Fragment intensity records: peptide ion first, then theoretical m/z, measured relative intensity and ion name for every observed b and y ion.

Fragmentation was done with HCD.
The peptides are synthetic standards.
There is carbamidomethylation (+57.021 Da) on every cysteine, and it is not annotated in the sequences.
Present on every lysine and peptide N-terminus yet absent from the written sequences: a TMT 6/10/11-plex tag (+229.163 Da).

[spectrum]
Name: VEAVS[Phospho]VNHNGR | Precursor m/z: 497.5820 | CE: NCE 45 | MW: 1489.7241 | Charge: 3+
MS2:
mass_to_charge = 175.1190 | height = 609 | assignment = y1
mass_to_charge = 232.1404 | height = 210 | assignment = y2
mass_to_charge = 242.1248 | height = 200 | assignment = y4++
mass_to_charge = 299.1462 | height = 30 | assignment = y5++
mass_to_charge = 329.2386 | height = 310 | assignment = b1
mass_to_charge = 346.1833 | height = 440 | assignment = y3
mass_to_charge = 458.2812 | height = 999 | assignment = b2
mass_to_charge = 483.2422 | height = 300 | assignment = y4
mass_to_charge = 529.3184 | height = 789 | assignment = b3
mass_to_charge = 597.2852 | height = 230 | assignment = y5

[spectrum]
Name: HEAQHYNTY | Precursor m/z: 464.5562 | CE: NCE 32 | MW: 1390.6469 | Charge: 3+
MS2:
mass_to_charge = 182.0812 | height = 390 | assignment = y1
mass_to_charge = 184.1182 | height = 80 | assignment = b1++
mass_to_charge = 248.6395 | height = 110 | assignment = b2++
mass_to_charge = 283.1288 | height = 120 | assignment = y2
mass_to_charge = 284.1581 | height = 60 | assignment = b3++
mass_to_charge = 348.1873 | height = 120 | assignment = b4++
mass_to_charge = 367.2291 | height = 270 | assignment = b1
mass_to_charge = 416.7168 | height = 859 | assignment = b5++
mass_to_charge = 496.2717 | height = 180 | assignment = b2
mass_to_charge = 498.2485 | height = 270 | assignment = b6++
mass_to_charge = 555.2699 | height = 559 | assignment = b7++
mass_to_charge = 567.3088 | height = 250 | assignment = b3
mass_to_charge = 605.7938 | height = 60 | assignment = b8++
mass_to_charge = 695.3674 | height = 999 | assignment = b4
mass_to_charge = 832.4263 | height = 200 | assignment = b5
mass_to_charge = 995.4896 | height = 20 | assignment = b6

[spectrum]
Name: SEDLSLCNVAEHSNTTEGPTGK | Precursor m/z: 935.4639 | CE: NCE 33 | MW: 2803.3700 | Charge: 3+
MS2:
mass_to_charge = 316.2025 | height = 10 | assignment = y4++
mass_to_charge = 317.2022 | height = 70 | assignment = b1
mass_to_charge = 376.2757 | height = 200 | assignment = y1
mass_to_charge = 433.2972 | height = 260 | assignment = y2
mass_to_charge = 446.2448 | height = 100 | assignment = b2
mass_to_charge = 534.3448 | height = 40 | assignment = y3
mass_to_charge = 561.2718 | height = 470 | assignment = b3
mass_to_charge = 610.8196 | height = 30 | assignment = y10++
mass_to_charge = 631.3976 | height = 470 | assignment = y4
mass_to_charge = 674.3558 | height = 190 | assignment = b4
mass_to_charge = 679.3491 | height = 450 | assignment = y11++
mass_to_charge = 688.4191 | height = 999 | assignment = y5
mass_to_charge = 743.8704 | height = 60 | assignment = y12++
mass_to_charge = 761.3879 | height = 270 | assignment = b5
mass_to_charge = 779.3890 | height = 200 | assignment = y13++
mass_to_charge = 792.8799 | height = 320 | assignment = b12++
mass_to_charge = 817.4617 | height = 350 | assignment = y6
mass_to_charge = 828.9232 | height = 30 | assignment = y14++
mass_to_charge = 836.3959 | height = 270 | assignment = b13++
mass_to_charge = 874.4719 | height = 290 | assignment = b6
mass_to_charge = 885.9446 | height = 20 | assignment = y15++
mass_to_charge = 893.4174 | height = 200 | assignment = b14++
mass_to_charge = 918.5094 | height = 440 | assignment = y7
mass_to_charge = 943.9412 | height = 90 | assignment = b15++
mass_to_charge = 965.9600 | height = 40 | assignment = y16++
mass_to_charge = 1019.5571 | height = 220 | assignment = y8
mass_to_charge = 1034.5026 | height = 150 | assignment = b7
mass_to_charge = 1058.9863 | height = 120 | assignment = b17++
mass_to_charge = 1066.0179 | height = 30 | assignment = y18++
mass_to_charge = 1087.4971 | height = 50 | assignment = b18++
mass_to_charge = 1122.5601 | height = 40 | assignment = y19++
mass_to_charge = 1133.6000 | height = 260 | assignment = y9
mass_to_charge = 1148.5455 | height = 240 | assignment = b8
mass_to_charge = 1220.6320 | height = 360 | assignment = y10
mass_to_charge = 1247.6139 | height = 160 | assignment = b9
mass_to_charge = 1318.6510 | height = 150 | assignment = b10
mass_to_charge = 1357.6909 | height = 80 | assignment = y11
mass_to_charge = 1447.6936 | height = 200 | assignment = b11
mass_to_charge = 1486.7335 | height = 30 | assignment = y12
mass_to_charge = 1557.7706 | height = 30 | assignment = y13

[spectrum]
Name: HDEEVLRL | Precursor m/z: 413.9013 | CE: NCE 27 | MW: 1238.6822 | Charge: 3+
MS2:
mass_to_charge = 132.1019 | height = 70 | assignment = y1
mass_to_charge = 184.1182 | height = 350 | assignment = b1++
mass_to_charge = 201.1472 | height = 20 | assignment = y3++
mass_to_charge = 241.6317 | height = 719 | assignment = b2++
mass_to_charge = 250.6814 | height = 70 | assignment = y4++
mass_to_charge = 288.2030 | height = 300 | assignment = y2
mass_to_charge = 306.1530 | height = 999 | assignment = b3++
mass_to_charge = 367.2291 | height = 649 | assignment = b1
mass_to_charge = 370.6743 | height = 829 | assignment = b4++
mass_to_charge = 401.2871 | height = 979 | assignment = y3
mass_to_charge = 420.2085 | height = 100 | assignment = b5++
mass_to_charge = 482.2561 | height = 490 | assignment = b2
mass_to_charge = 500.3555 | height = 949 | assignment = y4
mass_to_charge = 554.8011 | height = 30 | assignment = b7++
mass_to_charge = 611.2986 | height = 220 | assignment = b3
mass_to_charge = 629.3981 | height = 789 | assignment = y5
mass_to_charge = 740.3412 | height = 290 | assignment = b4
mass_to_charge = 758.4407 | height = 180 | assignment = y6
mass_to_charge = 839.4097 | height = 30 | assignment = b5
mass_to_charge = 873.4677 | height = 60 | assignment = y7

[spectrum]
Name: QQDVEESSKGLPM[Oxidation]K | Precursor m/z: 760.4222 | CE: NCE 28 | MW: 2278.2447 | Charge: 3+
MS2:
mass_to_charge = 310.6856 | height = 30 | assignment = y3++
mass_to_charge = 358.2288 | height = 300 | assignment = b1
mass_to_charge = 376.2757 | height = 180 | assignment = y1
mass_to_charge = 486.2874 | height = 110 | assignment = b2
mass_to_charge = 574.3673 | height = 30 | assignment = y6++
mass_to_charge = 601.3143 | height = 539 | assignment = b3
mass_to_charge = 617.8833 | height = 50 | assignment = y7++
mass_to_charge = 620.3639 | height = 509 | assignment = y3
mass_to_charge = 661.3994 | height = 160 | assignment = y8++
mass_to_charge = 700.3827 | height = 90 | assignment = b4
mass_to_charge = 725.9207 | height = 130 | assignment = y9++
mass_to_charge = 745.3986 | height = 440 | assignment = b9++
mass_to_charge = 773.9093 | height = 360 | assignment = b10++
mass_to_charge = 790.4694 | height = 160 | assignment = y5
mass_to_charge = 829.4253 | height = 160 | assignment = b5
mass_to_charge = 830.4514 | height = 999 | assignment = b11++
mass_to_charge = 839.9761 | height = 250 | assignment = y11++
mass_to_charge = 897.4896 | height = 40 | assignment = y12++
mass_to_charge = 952.4954 | height = 50 | assignment = b13++
mass_to_charge = 958.4679 | height = 140 | assignment = b6
mass_to_charge = 961.5189 | height = 130 | assignment = y13++
mass_to_charge = 1045.4999 | height = 40 | assignment = b7
mass_to_charge = 1132.5320 | height = 30 | assignment = b8

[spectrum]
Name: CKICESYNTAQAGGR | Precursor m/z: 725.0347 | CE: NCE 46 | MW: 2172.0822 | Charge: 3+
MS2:
mass_to_charge = 175.1190 | height = 999 | assignment = y1
mass_to_charge = 232.1404 | height = 90 | assignment = y2
mass_to_charge = 289.1619 | height = 190 | assignment = y3
mass_to_charge = 374.2330 | height = 300 | assignment = b2++
mass_to_charge = 390.2009 | height = 519 | assignment = b1
mass_to_charge = 430.7751 | height = 180 | assignment = b3++
mass_to_charge = 488.2576 | height = 190 | assignment = y5
mass_to_charge = 510.7904 | height = 320 | assignment = b4++
mass_to_charge = 559.2947 | height = 360 | assignment = y6
mass_to_charge = 575.3116 | height = 609 | assignment = b5++
mass_to_charge = 618.8277 | height = 709 | assignment = b6++
mass_to_charge = 660.3423 | height = 290 | assignment = y7
mass_to_charge = 700.3594 | height = 130 | assignment = b7++
mass_to_charge = 747.4587 | height = 80 | assignment = b2
mass_to_charge = 757.3808 | height = 420 | assignment = b8++
mass_to_charge = 774.3853 | height = 310 | assignment = y8
mass_to_charge = 807.9047 | height = 60 | assignment = b9++
mass_to_charge = 860.5428 | height = 70 | assignment = b3
mass_to_charge = 937.4486 | height = 140 | assignment = y9
mass_to_charge = 1024.4806 | height = 290 | assignment = y10
mass_to_charge = 1153.5232 | height = 80 | assignment = y11
mass_to_charge = 1313.5538 | height = 170 | assignment = y12
mass_to_charge = 1426.6379 | height = 90 | assignment = y13

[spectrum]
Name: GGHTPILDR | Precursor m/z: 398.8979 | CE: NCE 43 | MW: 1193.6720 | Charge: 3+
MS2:
mass_to_charge = 175.1190 | height = 749 | assignment = y1
mass_to_charge = 241.1397 | height = 200 | assignment = b3++
mass_to_charge = 287.1917 | height = 220 | assignment = b1
mass_to_charge = 290.1459 | height = 100 | assignment = y2
mass_to_charge = 291.6635 | height = 70 | assignment = b4++
mass_to_charge = 307.1870 | height = 20 | assignment = y5++
mass_to_charge = 344.2131 | height = 999 | assignment = b2
mass_to_charge = 403.2299 | height = 290 | assignment = y3
mass_to_charge = 453.2740 | height = 370 | assignment = b7++
mass_to_charge = 481.2720 | height = 210 | assignment = b3
mass_to_charge = 516.3140 | height = 220 | assignment = y4
mass_to_charge = 613.3668 | height = 170 | assignment = y5

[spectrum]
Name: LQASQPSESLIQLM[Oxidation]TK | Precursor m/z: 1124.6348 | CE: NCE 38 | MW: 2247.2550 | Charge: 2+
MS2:
mass_to_charge = 343.2543 | height = 609 | assignment = b1
mass_to_charge = 376.2757 | height = 659 | assignment = y1
mass_to_charge = 471.3128 | height = 829 | assignment = b2
mass_to_charge = 477.3234 | height = 410 | assignment = y2
mass_to_charge = 542.3500 | height = 529 | assignment = b3
mass_to_charge = 624.3588 | height = 90 | assignment = y3
mass_to_charge = 629.3820 | height = 579 | assignment = b4
mass_to_charge = 737.4429 | height = 70 | assignment = y4
mass_to_charge = 757.4406 | height = 999 | assignment = b5
mass_to_charge = 854.4933 | height = 40 | assignment = b6
mass_to_charge = 865.5015 | height = 90 | assignment = y5
mass_to_charge = 941.5254 | height = 90 | assignment = b7
mass_to_charge = 978.5855 | height = 50 | assignment = y6
mass_to_charge = 1070.5680 | height = 130 | assignment = b8
mass_to_charge = 1091.6696 | height = 20 | assignment = y7
mass_to_charge = 1157.6000 | height = 150 | assignment = b9
mass_to_charge = 1178.7017 | height = 20 | assignment = y8
mass_to_charge = 1270.6841 | height = 140 | assignment = b10
mass_to_charge = 1383.7681 | height = 100 | assignment = b11
mass_to_charge = 1491.8290 | height = 40 | assignment = y11
mass_to_charge = 1511.8267 | height = 70 | assignment = b12
mass_to_charge = 1624.9108 | height = 30 | assignment = b13

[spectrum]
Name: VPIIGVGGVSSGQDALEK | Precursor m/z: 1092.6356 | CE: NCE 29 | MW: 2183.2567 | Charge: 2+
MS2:
mass_to_charge = 329.2386 | height = 999 | assignment = b1
mass_to_charge = 376.2757 | height = 240 | assignment = y1
mass_to_charge = 426.2914 | height = 40 | assignment = b2
mass_to_charge = 505.3183 | height = 140 | assignment = y2
mass_to_charge = 539.3754 | height = 190 | assignment = b3
mass_to_charge = 618.4024 | height = 90 | assignment = y3
mass_to_charge = 652.4595 | height = 250 | assignment = b4
mass_to_charge = 688.8646 | height = 10 | assignment = y12++
mass_to_charge = 689.4395 | height = 350 | assignment = y4
mass_to_charge = 709.4810 | height = 150 | assignment = b5
mass_to_charge = 766.9095 | height = 30 | assignment = y14++
mass_to_charge = 804.4664 | height = 70 | assignment = y5
mass_to_charge = 808.5494 | height = 180 | assignment = b6
mass_to_charge = 823.4515 | height = 60 | assignment = y15++
mass_to_charge = 865.5709 | height = 60 | assignment = b7
mass_to_charge = 922.5923 | height = 40 | assignment = b8
mass_to_charge = 928.5200 | height = 400 | assignment = y17++
mass_to_charge = 932.5250 | height = 30 | assignment = y6
mass_to_charge = 989.5465 | height = 100 | assignment = y7
mass_to_charge = 1021.6607 | height = 100 | assignment = b9
mass_to_charge = 1076.5785 | height = 120 | assignment = y8
mass_to_charge = 1108.6927 | height = 30 | assignment = b10
mass_to_charge = 1163.6106 | height = 290 | assignment = y9
mass_to_charge = 1195.7247 | height = 20 | assignment = b11
mass_to_charge = 1252.7462 | height = 20 | assignment = b12
mass_to_charge = 1262.6790 | height = 50 | assignment = y10
mass_to_charge = 1319.7004 | height = 120 | assignment = y11
mass_to_charge = 1376.7219 | height = 430 | assignment = y12
mass_to_charge = 1380.8048 | height = 30 | assignment = b13
mass_to_charge = 1475.7903 | height = 90 | assignment = y13
mass_to_charge = 1495.8318 | height = 110 | assignment = b14
mass_to_charge = 1532.8118 | height = 350 | assignment = y14
mass_to_charge = 1566.8689 | height = 40 | assignment = b15
mass_to_charge = 1645.8959 | height = 130 | assignment = y15
mass_to_charge = 1679.9530 | height = 40 | assignment = b16
mass_to_charge = 1758.9799 | height = 20 | assignment = y16
mass_to_charge = 1808.9956 | height = 60 | assignment = b17
mass_to_charge = 1856.0327 | height = 549 | assignment = y17

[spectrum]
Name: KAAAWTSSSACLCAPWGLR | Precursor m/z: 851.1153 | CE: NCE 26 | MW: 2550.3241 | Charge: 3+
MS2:
mass_to_charge = 175.1190 | height = 200 | assignment = y1
mass_to_charge = 365.2548 | height = 310 | assignment = b3++
mass_to_charge = 400.7733 | height = 549 | assignment = b4++
mass_to_charge = 493.8130 | height = 679 | assignment = b5++
mass_to_charge = 544.3369 | height = 809 | assignment = b6++
mass_to_charge = 566.7731 | height = 240 | assignment = y9++
mass_to_charge = 587.8528 | height = 679 | assignment = b7++
mass_to_charge = 628.3566 | height = 999 | assignment = y5
mass_to_charge = 631.3689 | height = 669 | assignment = b8++
mass_to_charge = 674.8849 | height = 799 | assignment = b9++
mass_to_charge = 699.3937 | height = 609 | assignment = y6
mass_to_charge = 710.4034 | height = 859 | assignment = b10++
mass_to_charge = 790.4188 | height = 839 | assignment = b11++
mass_to_charge = 800.5394 | height = 160 | assignment = b4
mass_to_charge = 846.9608 | height = 869 | assignment = b12++
mass_to_charge = 859.4243 | height = 929 | assignment = y7
mass_to_charge = 926.9761 | height = 639 | assignment = b13++
mass_to_charge = 962.4947 | height = 599 | assignment = b14++
mass_to_charge = 972.5084 | height = 310 | assignment = y8
mass_to_charge = 1132.5391 | height = 539 | assignment = y9
mass_to_charge = 1203.5762 | height = 240 | assignment = y10